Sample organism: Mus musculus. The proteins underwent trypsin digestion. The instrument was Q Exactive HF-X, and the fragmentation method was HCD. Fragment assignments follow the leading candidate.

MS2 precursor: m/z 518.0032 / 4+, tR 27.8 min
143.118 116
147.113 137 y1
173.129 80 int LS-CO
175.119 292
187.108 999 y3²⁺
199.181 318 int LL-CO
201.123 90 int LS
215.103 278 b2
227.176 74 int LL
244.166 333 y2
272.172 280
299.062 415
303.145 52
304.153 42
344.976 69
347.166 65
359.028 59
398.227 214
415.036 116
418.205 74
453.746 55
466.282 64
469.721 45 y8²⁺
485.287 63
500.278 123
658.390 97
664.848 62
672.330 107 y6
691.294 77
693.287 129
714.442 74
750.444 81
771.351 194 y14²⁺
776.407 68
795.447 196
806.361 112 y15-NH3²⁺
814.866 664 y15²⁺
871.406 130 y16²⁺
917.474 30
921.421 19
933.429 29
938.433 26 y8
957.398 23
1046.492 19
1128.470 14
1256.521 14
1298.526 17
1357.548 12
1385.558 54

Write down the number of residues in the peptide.
The peptide has 19 residues.

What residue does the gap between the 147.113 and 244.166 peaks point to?
The step is 97.053; proline (P) has residue mass 97.053 and matches it.

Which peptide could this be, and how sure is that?
#1 DVLLSSGSRTDEHGNQEPK (0.99)

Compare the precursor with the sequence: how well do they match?
Expected m/z 518.0028; deviation +0.8 ppm.

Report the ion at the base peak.
m/z 187.108: y3²⁺, the last 3 residues (EPK), charge 2+.